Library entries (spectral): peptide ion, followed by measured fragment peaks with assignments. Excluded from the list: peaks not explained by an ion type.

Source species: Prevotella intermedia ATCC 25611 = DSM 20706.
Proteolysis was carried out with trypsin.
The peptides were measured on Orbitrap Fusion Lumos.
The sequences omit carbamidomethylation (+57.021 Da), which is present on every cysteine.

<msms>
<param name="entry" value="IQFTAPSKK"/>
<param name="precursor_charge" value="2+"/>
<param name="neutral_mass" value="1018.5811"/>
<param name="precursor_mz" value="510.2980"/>
<peak_mz>84.0805 86.0961 101.0708 120.0806 129.1021 130.0861 147.1127 157.0971 185.0917 214.1550 216.1341 225.1233 231.1127 242.1499 248.1396 249.1236 257.1972 275.2077 276.1348 313.1871 362.2394 384.2239 389.2182 441.2827 444.7509 453.7552 459.2929 512.3179 530.3298 631.3772 760.4344 778.4457 888.4943 889.4796 906.5045</peak_mz>
<intensity>9 98 2 3 28 6 14 3 2 5 5 22 3 57 2 2 2 6 2 28 2 5 5 5 20 4 48 2 15 26 7 100 2 12 9</intensity>
<label>"immonium K-NH3" "immonium L/I" "immonium Q" "immonium F" "y1-H2O" "y1-NH3" "y1" "int. PS-CO" "int. PS" "a2" "int. SK" "b2-NH3" "int. FT-H2O" "b2" "int. QF-CO" "int. FT" "y2-H2O" "y2" "int. QF" "int. PSK" "y3" "int. APSK" "b3" "y4-H2O" "y8-H2O^2" "y8^2" "y4" "y5-H2O" "y5" "y6" "y7-H2O" "y7" "y8-H2O" "y8-NH3" "y8"</label>
</msms>
Conf.: 0.99

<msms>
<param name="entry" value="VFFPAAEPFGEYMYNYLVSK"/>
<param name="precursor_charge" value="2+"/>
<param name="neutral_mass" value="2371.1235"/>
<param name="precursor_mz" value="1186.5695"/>
<peak_mz>120.0806 136.0756 141.1021 147.1128 169.0970 216.1344 217.1337 219.1493 234.1449 240.1344 245.1287 247.1444 272.1239 278.1138 316.1660 333.2136 369.1773 387.2033 394.2120 431.1926 441.1775 446.2983 594.2563 609.3616 723.4048 725.2974 762.3824 805.8822 886.4689 989.9714 1017.5075 1180.5721 1309.6125 1366.6355 1513.7048 1514.7062 1593.7344 1610.7566 1739.7924 1978.9194</peak_mz>
<intensity>38 13 17 9 43 9 11 45 32 69 16 69 6 8 17 24 85 15 9 18 7 14 18 14 22 16 7 10 19 10 18 20 10 20 8 9 7 100 9 9</intensity>
<label>"immonium F" "immonium Y" "int. PA-CO" "y1" "int. PA" "y2-H2O" "int. FP-CO" "a2" "y2" "int. PAA" "int. FP" "b2" "int. AAE" "int. YN" "int. FPA" "y3" "int. PAAE" "int. FPAA" "b3" "int. EPFG" "int. YNY" "y4" "int. PFGEY" "y5" "y6" "int. PFGEYM" "b7" "y13^2" "y7" "y17^2" "y8" "y9" "y10" "y11" "y12" "y12+i" "y13-NH3" "y13" "y14" "y17"</label>
</msms>
Conf.: 0.99